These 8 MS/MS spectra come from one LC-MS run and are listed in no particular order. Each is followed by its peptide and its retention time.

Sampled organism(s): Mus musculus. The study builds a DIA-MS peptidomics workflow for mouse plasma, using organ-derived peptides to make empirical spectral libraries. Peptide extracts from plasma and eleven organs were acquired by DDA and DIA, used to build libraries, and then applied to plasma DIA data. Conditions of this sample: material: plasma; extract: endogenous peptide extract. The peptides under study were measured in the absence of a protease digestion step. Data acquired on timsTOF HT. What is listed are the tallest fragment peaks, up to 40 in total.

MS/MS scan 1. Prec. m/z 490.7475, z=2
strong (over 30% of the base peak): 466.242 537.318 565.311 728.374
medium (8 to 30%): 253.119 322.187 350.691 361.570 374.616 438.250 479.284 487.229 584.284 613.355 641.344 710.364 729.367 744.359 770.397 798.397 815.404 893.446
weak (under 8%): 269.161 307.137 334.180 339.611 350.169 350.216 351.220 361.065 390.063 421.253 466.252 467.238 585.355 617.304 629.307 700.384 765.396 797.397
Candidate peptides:
1. SGALHVYSF (confidence 99%)
Labelled peaks: 253.119 (y(2)), 322.187 (internal ALH), 438.250 (a(5)), 466.242 (b(5)), 487.229 (internal HVYS), 537.318 (a(6)), 565.311 (b(6)), 700.384 (a(7)), 710.364 (b(7)-H2O), 728.374 (b(7)), 765.396 (y(6)), 797.397 (b(8)-H2O), 815.404 (b(8)), 893.446 (y(8))
RT (min): 26.4

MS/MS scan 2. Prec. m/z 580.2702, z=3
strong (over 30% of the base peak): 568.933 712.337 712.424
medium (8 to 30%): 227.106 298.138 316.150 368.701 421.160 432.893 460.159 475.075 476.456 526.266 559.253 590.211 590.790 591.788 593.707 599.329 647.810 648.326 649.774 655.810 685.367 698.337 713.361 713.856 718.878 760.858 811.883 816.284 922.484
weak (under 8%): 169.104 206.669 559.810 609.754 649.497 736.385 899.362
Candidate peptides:
1. SGRAQVHVSEEGGEPEA (confidence 99%)
Labelled peaks: 298.138 (y(3)-H2O), 316.150 (y(3)), 368.701 (b(7)(2+)), 526.266 (b(10)(2+)), 590.790 (b(11)(2+)), 599.329 (b(6)), 647.810 (b(13)(2+)), 712.337 (b(14)(2+)), 736.385 (b(7)), 760.858 (b(15)(2+)), 922.484 (b(9))
RT (min): 8.8

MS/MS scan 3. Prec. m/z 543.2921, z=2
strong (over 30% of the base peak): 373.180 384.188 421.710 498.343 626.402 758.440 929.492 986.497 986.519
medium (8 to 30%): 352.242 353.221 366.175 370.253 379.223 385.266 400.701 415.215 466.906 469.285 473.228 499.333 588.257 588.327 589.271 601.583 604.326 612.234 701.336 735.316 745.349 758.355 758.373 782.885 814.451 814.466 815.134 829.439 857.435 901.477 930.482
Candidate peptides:
1. VGDGMQRLPL (confidence 98%)
Labelled peaks: 379.223 (y(6)(2+)), 498.343 (y(4)), 626.402 (y(5)), 814.466 (y(7)), 829.439 (a(8)), 857.435 (b(8)), 929.492 (y(8)), 986.519 (y(9))
RT (min): 27.7

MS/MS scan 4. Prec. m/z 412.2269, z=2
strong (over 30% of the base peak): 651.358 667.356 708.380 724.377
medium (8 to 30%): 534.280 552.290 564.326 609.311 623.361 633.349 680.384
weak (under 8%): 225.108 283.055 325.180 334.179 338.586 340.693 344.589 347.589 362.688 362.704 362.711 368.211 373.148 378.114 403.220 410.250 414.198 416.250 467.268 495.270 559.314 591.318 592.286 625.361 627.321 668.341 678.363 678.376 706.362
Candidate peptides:
1. VGPRGPSGP (confidence 99%)
Labelled peaks: 325.180 (y(7)-H2O(2+)), 334.179 (y(7)(2+)), 362.688 (y(8)(2+)), 403.220 (precursor-H2O(2+)), 410.250 (b(4)), 414.198 (y(5)), 467.268 (b(5)), 495.270 (internal PRGPS), 552.290 (y(6)-H2O), 564.326 (b(6)), 623.361 (a(7)), 633.349 (b(7)-H2O), 651.358 (b(7)), 667.356 (y(7)), 680.384 (a(8)), 706.362 (y(8)-H2O), 708.380 (b(8)), 724.377 (y(8))
RT (min): 7.6

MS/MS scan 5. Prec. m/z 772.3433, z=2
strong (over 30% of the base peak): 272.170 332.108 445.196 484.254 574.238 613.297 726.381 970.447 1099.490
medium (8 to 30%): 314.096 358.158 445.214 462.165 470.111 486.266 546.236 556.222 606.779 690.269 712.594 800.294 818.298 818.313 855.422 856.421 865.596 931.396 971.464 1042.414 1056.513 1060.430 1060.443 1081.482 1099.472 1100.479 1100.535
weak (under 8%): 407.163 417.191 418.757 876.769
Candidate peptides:
1. DTDLEDELEPDPR (confidence 99%)
Labelled peaks: 272.170 (y(2)), 314.096 (b(3)-H2O), 332.108 (b(3)), 445.196 (b(4)), 484.254 (y(4)), 556.222 (b(5)-H2O), 574.238 (b(5)), 606.779 (y(10)(2+)), 613.297 (y(5)), 726.381 (y(6)), 800.294 (b(7)-H2O), 818.298 (b(7)), 855.422 (y(7)), 856.421 (y(7) isotope), 931.396 (b(8)), 970.447 (y(8)), 1042.414 (b(9)-H2O), 1060.430 (b(9)), 1081.482 (y(9)-H2O), 1099.490 (y(9))
RT (min): 24.3

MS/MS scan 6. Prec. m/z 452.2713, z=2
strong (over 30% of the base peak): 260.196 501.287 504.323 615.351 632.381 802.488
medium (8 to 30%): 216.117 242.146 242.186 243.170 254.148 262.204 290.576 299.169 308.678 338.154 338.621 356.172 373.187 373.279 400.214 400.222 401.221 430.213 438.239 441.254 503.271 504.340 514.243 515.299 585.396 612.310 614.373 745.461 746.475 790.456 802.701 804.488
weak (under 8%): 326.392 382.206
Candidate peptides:
1. TGLQMLKL (confidence 99%)
Labelled peaks: 242.186 (y(2)-H2O), 243.170 (y(2)-NH3), 254.148 (b(3)-H2O), 260.196 (y(2)), 373.279 (y(3)), 382.206 (b(4)-H2O), 400.222 (b(4)), 430.213 (internal GLQM), 501.287 (internal QMLK), 504.323 (y(4)), 514.243 (b(5)-NH3), 615.351 (y(5)-NH3), 632.381 (y(5)), 745.461 (y(6)), 802.488 (y(7))
RT (min): 34.3

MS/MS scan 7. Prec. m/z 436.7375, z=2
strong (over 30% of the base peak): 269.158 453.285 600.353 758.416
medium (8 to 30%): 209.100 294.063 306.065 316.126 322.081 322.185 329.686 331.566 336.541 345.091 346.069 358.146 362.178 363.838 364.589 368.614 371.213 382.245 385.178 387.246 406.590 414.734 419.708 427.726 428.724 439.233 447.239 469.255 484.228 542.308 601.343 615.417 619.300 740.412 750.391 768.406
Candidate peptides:
1. NGTFAIHL (confidence 99%)
Labelled peaks: 269.158 (y(2)), 322.185 (internal AIH), 362.178 (b(7)-H2O(2+)), 382.245 (y(3)), 427.726 (precursor-H2O(2+)), 453.285 (y(4)), 469.255 (internal FAIH), 600.353 (y(5)), 740.412 (y(7)-H2O), 758.416 (y(7))
RT (min): 31.2

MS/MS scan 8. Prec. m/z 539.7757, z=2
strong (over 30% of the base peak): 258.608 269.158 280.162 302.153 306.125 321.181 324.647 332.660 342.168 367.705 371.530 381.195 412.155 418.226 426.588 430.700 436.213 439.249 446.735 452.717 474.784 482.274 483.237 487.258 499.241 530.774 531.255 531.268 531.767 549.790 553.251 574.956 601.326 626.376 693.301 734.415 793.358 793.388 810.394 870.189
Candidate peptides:
1. WGTHQTVHL (confidence 95%)
Labelled peaks: 269.158 (y(2)), 367.705 (y(6)(2+)), 418.226 (y(7)(2+)), 446.735 (y(8)(2+)), 530.774 (precursor-H2O(2+)), 531.268 (precursor-NH3(2+)), 693.301 (b(6)-H2O), 793.358 (b(7)-NH3), 810.394 (b(7))
RT (min): 16.3